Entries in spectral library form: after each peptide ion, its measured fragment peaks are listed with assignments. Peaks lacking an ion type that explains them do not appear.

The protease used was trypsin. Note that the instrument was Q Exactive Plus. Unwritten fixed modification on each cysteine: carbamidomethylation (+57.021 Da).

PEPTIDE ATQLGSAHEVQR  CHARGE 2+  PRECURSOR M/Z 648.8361
101.071 50 immonium Q
145.097 3 a2
155.081 20 b2-H2O
173.092 8 b2
175.119 14 y1
214.156 5 QL-CO internal
228.134 3 VQ internal
230.114 6 TQ internal
242.151 2 QL internal
283.140 45 b3-H2O
301.151 24 b3
303.177 3 y2
402.246 11 y3
414.234 6 b4
442.225 10 y8²⁺
498.766 13 y9²⁺
531.288 13 y4
553.789 12 y10-H2O²⁺
554.283 31 y10-NH3²⁺
562.796 12 y10²⁺
613.316 13 y11²⁺
639.831 13 precursor-H2O²⁺
668.347 23 y5
739.388 17 y6
826.416 22 y7
865.427 3 y8-H2O
866.415 3 y8-NH3
883.439 100 y8
996.522 45 y9
Probability: 0.99

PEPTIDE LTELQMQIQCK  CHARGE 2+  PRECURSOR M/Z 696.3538
101.071 43 immonium Q
102.055 54 immonium E
129.102 76 y1-H2O
130.086 21 y1-NH3
147.112 26 y1
187.144 49 a2
197.128 100 b2-H2O
215.139 58 b2
307.142 61 y2
326.168 74 b3-H2O
344.181 54 b3
418.176 14 y3-NH3
435.199 15 y3
548.285 46 y4
807.383 84 y6
935.440 52 y7
1048.516 55 y8
Probability: 0.99

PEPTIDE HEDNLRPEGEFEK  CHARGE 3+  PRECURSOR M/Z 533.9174
120.081 27 immonium F
129.102 100 y1-H2O
130.086 37 y1-NH3
147.113 51 y1
258.144 10 y2-H2O
267.109 16 b2
276.155 8 y2
423.222 9 y3
589.264 29 b10²⁺
609.805 7 y10²⁺
662.797 15 b11²⁺
667.325 11 y11²⁺
727.317 17 b12²⁺
731.844 17 y12²⁺
732.346 18 y12²⁺+i
Probability: 0.99

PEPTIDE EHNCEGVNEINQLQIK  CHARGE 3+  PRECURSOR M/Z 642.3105
147.113 20 y1
260.196 16 y2
356.192 16 INQ internal
388.254 17 y3
501.333 22 y4
535.201 19 b9²⁺
599.292 46 y15³⁺
629.399 19 y5
670.222 12 b5
709.237 19 b6-H2O
727.243 38 b6
743.440 100 y6
826.311 38 b7
856.521 37 y7
940.355 19 b8
985.562 13 y8
1069.399 36 b9
1099.606 13 y9
Probability: 0.98